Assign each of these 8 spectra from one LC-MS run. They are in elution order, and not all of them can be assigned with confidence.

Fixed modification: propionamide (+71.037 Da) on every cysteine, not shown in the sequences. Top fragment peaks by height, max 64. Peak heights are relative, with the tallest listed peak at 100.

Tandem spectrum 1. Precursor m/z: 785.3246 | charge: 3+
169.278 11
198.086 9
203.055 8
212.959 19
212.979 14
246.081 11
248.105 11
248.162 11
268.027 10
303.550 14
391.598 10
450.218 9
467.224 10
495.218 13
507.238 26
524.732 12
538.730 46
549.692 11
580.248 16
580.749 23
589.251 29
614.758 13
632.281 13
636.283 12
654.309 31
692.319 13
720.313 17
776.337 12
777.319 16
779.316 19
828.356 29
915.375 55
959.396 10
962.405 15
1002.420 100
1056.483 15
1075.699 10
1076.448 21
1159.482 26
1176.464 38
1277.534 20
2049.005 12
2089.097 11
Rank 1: DELHHSGWNTCSSCFGDSTK as its M+1 isotope
Conf.: secure
Modified residues: only the fixed ones
Order taken from the database: D1-H4, S6-G7, D17-S18, T19-K20
Assigned peaks:
248.162,y(2)
450.218,y(4)
507.238,y(5)
654.309,y(6)
828.356,y(7)
915.375,y(8)
1002.420,y(9)
1176.464,y(10)
1277.534,y(11)
495.218,b(4)
632.281,b(5)
776.337,b(7)
962.405,b(8)
1076.448,b(9)
538.730,b(9)(2+)
589.251,b(10)(2+)
1159.482,b(10)-H2O
580.248,b(10)-H2O(2+)
580.749,b(10)-NH3(2+)
467.224,a(4)
779.316,p-NH3(3+)

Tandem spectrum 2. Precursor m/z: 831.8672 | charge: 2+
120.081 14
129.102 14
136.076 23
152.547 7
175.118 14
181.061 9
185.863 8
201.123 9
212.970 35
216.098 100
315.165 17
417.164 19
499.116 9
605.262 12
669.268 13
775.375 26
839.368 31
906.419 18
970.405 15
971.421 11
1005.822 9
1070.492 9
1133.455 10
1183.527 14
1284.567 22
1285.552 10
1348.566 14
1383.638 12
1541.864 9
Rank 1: SQVTNYMGIEW[+31.9898]M[+15.9949]R
Conf.: probable
Modified residues: dioxidation on W11 and oxidation on M12
Precursor mass error: +1.2 ppm
Order taken from the database: S1-Q2, T4-N5, G8-I9, E10-M12
Assigned peaks:
175.118,y(1)
669.268,y(4)
839.368,y(6)
970.405,y(7)
1133.455,y(8)
1348.566,y(10)
216.098,b(2)
315.165,b(3)
605.262,y(4)-CH4SO
775.375,y(6)-CH4SO
1284.567,y(10)-CH4SO
1383.638,y(11)-CH4SO
201.123,internal VT
136.076,Y immonium

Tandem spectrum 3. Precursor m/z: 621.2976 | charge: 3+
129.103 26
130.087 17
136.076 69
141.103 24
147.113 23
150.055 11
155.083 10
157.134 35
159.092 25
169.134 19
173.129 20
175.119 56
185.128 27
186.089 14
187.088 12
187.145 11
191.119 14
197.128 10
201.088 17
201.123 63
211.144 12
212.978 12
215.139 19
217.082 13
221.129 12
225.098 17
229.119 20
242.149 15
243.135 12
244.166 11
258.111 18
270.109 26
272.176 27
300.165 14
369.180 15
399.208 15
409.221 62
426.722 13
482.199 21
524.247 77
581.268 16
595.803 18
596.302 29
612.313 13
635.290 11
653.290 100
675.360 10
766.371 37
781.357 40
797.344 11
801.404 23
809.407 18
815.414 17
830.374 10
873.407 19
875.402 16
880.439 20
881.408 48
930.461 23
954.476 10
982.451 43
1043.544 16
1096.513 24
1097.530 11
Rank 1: no confident match

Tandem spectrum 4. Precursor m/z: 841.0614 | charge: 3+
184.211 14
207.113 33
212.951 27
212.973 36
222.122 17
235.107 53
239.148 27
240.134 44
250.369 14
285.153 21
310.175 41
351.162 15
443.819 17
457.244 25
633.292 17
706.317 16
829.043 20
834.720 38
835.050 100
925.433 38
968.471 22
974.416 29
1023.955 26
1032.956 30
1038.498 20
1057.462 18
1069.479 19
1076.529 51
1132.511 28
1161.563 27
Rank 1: QKEAETDNLDHYTNAYAVFYK as its M+1 isotope
Conf.: uncertain
Assigned peaks:
310.175,y(2)
1076.529,y(9)
1132.511,y(19)(2+)
457.244,b(4)
239.148,b(2)-H2O
240.134,b(2)-NH3
974.416,b(17)-NH3(2+)
1023.955,b(18)-NH3(2+)
834.720,p-H2O(3+)
835.050,p-NH3(3+)
207.113,internal AY-CO
235.107,internal AY

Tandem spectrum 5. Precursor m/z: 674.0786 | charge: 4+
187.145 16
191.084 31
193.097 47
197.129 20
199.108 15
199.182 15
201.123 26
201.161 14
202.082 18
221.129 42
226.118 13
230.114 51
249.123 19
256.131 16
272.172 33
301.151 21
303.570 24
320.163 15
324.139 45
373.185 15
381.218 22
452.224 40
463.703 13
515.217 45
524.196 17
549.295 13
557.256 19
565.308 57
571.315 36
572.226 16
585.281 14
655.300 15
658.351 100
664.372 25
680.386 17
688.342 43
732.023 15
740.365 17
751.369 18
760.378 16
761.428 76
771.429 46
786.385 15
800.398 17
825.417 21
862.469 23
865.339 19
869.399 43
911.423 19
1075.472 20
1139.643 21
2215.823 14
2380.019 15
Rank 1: IFHDLDM[+15.9949]LTTVQEENEPVIYNR as its M+1 isotope
Conf.: uncertain
Assigned peaks:
452.224,y(3)
565.308,y(4)
664.372,y(5)
761.428,y(6)
381.218,y(6)(2+)

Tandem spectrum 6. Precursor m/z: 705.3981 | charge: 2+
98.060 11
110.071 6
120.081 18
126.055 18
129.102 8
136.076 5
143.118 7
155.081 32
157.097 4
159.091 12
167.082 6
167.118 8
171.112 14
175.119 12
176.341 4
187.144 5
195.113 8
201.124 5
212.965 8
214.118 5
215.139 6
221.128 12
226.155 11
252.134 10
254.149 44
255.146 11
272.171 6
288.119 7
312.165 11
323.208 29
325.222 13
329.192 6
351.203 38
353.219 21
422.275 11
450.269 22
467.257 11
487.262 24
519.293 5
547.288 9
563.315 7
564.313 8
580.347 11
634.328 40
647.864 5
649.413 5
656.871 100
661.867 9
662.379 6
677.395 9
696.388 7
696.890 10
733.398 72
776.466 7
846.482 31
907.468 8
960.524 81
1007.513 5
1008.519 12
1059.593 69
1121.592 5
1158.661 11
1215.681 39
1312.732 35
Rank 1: PPGVVNIVFGTGPR
Conf.: secure
Modified residues: none
Precursor mass error: -0.7 ppm
Peptide ends: one end was not made by the enzyme
Order taken from the database: G10-T11
Assigned peaks:
175.119,y(1)
272.171,y(2)
329.192,y(3)
487.262,y(5)
634.328,y(6)
733.398,y(7)
846.482,y(8)
960.524,y(9)
1059.593,y(10)
1158.661,y(11)
1215.681,y(12)
1312.732,y(13)
656.871,y(13)(2+)
195.113,b(2)
252.134,b(3)
351.203,b(4)
450.269,b(5)
564.313,b(6)
677.395,b(7)
776.466,b(8)
255.146,y(2)-NH3
312.165,y(3)-NH3
647.864,y(13)-H2O(2+)
547.288,b(6)-NH3
1121.592,b(12)-NH3
167.118,a(2)
323.208,a(4)
422.275,a(5)
696.388,p-H2O(2+)
696.890,p-NH3(2+)
129.102,internal GV-CO
155.081,internal PG
157.097,internal GV
214.118,internal VN
254.149,internal PGV
353.219,internal PGVV
580.347,internal PGVVNI
120.081,F immonium

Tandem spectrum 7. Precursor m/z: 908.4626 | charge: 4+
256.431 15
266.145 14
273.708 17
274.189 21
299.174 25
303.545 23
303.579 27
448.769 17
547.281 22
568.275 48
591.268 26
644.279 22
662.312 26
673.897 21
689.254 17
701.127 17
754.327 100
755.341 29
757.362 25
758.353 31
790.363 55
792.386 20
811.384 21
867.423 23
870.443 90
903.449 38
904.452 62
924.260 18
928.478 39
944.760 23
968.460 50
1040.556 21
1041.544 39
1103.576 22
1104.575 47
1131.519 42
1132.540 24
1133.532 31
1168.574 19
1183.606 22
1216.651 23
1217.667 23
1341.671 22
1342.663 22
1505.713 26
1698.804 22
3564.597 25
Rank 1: QILLGIQELLNEPNIQDPAQAEAYTIYCQNR as its M+1 isotope
Conf.: uncertain
Assigned peaks:
591.268,y(4)
754.327,y(5)
867.423,y(6)
968.460,y(7)
1131.519,y(8)
1698.804,y(14)
1133.532,y(19)(2+)
299.174,internal GIQ
568.275,internal PNIQD

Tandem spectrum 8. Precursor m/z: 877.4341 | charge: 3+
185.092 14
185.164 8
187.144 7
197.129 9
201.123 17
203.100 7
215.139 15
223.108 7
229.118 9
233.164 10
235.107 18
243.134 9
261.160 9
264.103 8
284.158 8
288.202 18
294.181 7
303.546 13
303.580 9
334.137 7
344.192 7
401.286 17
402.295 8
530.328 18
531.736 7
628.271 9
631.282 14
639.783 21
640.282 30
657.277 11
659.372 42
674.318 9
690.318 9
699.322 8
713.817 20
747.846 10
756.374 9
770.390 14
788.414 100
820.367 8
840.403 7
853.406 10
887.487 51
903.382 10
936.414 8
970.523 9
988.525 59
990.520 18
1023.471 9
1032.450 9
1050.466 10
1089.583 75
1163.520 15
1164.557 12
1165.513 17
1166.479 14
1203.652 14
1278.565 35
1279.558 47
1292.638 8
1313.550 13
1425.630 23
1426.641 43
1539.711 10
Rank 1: LGSTEYHDFLDFLTTVEEELIR as its M+3 isotope
Conf.: secure
Modified residues: none
Order taken from the database: L1-D8, F9-D11, I21-R22
Assigned peaks:
288.202,y(2)
401.286,y(3)
530.328,y(4)
659.372,y(5)
788.414,y(6)
887.487,y(7)
988.525,y(8)
1089.583,y(9)
903.382,b(8)
1278.565,b(11)
639.783,b(11)(2+)
1425.630,b(12)
970.523,y(8)-H2O
1032.450,b(9)-H2O
185.092,internal TT-H2O
187.144,internal LT-CO
197.129,internal LT-H2O
201.123,internal TV
203.100,internal TT
215.139,internal LT
229.118,internal LD
233.164,internal FL-CO
243.134,internal EL
261.160,internal FL
640.282,b(11)(2+)+i
1279.558,b(11)+i
1426.641,b(12)+i

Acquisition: Material from Bos taurus was analysed. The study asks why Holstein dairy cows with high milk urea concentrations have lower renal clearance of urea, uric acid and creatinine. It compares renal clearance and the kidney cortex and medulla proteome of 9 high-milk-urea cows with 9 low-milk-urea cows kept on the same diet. Sample conditions: strain: German Holstein; material: kidney cortex and medulla; medium: total mixed ration, 15% crude protein. Digest: trypsin. Spectrometer: Q Exactive HF.